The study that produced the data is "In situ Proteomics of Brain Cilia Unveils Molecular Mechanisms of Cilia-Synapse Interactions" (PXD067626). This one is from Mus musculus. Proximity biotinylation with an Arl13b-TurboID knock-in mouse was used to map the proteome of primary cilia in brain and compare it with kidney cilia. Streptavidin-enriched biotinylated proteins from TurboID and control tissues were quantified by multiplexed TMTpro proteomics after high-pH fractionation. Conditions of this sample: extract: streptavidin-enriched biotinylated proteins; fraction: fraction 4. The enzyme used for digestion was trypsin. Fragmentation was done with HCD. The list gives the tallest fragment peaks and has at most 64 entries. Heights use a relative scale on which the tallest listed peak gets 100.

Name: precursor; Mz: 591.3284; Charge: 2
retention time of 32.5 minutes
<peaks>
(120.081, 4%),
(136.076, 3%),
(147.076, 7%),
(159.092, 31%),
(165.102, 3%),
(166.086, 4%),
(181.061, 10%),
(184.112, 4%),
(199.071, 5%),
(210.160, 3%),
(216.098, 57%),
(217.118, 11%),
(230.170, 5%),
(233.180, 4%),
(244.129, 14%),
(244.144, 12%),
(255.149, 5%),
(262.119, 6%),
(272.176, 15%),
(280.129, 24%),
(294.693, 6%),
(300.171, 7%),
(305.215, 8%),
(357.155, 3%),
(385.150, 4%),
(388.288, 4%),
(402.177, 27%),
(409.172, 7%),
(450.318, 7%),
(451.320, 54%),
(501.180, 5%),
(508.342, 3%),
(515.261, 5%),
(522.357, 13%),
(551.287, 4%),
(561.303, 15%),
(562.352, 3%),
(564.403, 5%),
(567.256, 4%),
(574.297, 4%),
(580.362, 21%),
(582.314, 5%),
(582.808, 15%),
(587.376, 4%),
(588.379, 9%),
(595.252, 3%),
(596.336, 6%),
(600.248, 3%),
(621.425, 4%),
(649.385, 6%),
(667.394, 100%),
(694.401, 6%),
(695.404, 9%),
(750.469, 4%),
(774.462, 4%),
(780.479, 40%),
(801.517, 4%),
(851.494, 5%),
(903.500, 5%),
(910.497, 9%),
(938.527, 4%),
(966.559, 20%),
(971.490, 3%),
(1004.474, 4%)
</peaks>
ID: SQWLSEK[TMTpro]
Posterior probability: 98%
Next best: none close
Molecular formula: C47[13C]7H85N11[15N]2O16
Calculated monoisotopic mass: 1180.6413 Da
Mass error: +0.8 ppm
Explained intensity: 59%
Bonds covered: 5 of 6
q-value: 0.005
Stretches of unproven order: S1-Q2
Ion assignments:
<peaks>
(120.081, 4%) <?>,
(136.076, 3%) <?>,
(147.076, 7%) <?>,
(159.092, 31%) <imm(W)>,
(165.102, 3%) <?>,
(166.086, 4%) <?>,
(181.061, 10%) <?>,
(184.112, 4%) <?>,
(199.071, 5%) <b2-17>,
(210.160, 3%) <?>,
(216.098, 57%) <b2>,
(217.118, 11%) <?>,
(230.170, 5%) <?>,
(233.180, 4%) <?>,
(244.129, 14%) <?>,
(244.144, 12%) <?>,
(255.149, 5%) <?>,
(262.119, 6%) <?>,
(272.176, 15%) <internal-WL-28>,
(280.129, 24%) <?>,
(294.693, 6%) <?>,
(300.171, 7%) <internal-WL>,
(305.215, 8%) <cleaved tag>,
(357.155, 3%) <?>,
(385.150, 4%) <b3-17>,
(388.288, 4%) <?>,
(402.177, 27%) <b3>,
(409.172, 7%) <?>,
(450.318, 7%) <?>,
(451.320, 54%) <y1>,
(501.180, 5%) <?>,
(508.342, 3%) <?>,
(515.261, 5%) <b4>,
(522.357, 13%) <?>,
(551.287, 4%) <?>,
(561.303, 15%) <?>,
(562.352, 3%) <y2-18>,
(564.403, 5%) <?>,
(567.256, 4%) <?>,
(574.297, 4%) <?>,
(580.362, 21%) <y2>,
(582.314, 5%) <?>,
(582.808, 15%) <prec-17(2+)>,
(587.376, 4%) <?>,
(588.379, 9%) <?>,
(595.252, 3%) <?>,
(596.336, 6%) <?>,
(600.248, 3%) <?>,
(621.425, 4%) <?>,
(649.385, 6%) <y3-18>,
(667.394, 100%) <y3>,
(694.401, 6%) <?>,
(695.404, 9%) <?>,
(750.469, 4%) <?>,
(774.462, 4%) <?>,
(780.479, 40%) <y4>,
(801.517, 4%) <?>,
(851.494, 5%) <?>,
(903.500, 5%) <?>,
(910.497, 9%) <?>,
(938.527, 4%) <?>,
(966.559, 20%) <y5>,
(971.490, 3%) <?>,
(1004.474, 4%) <?>
</peaks>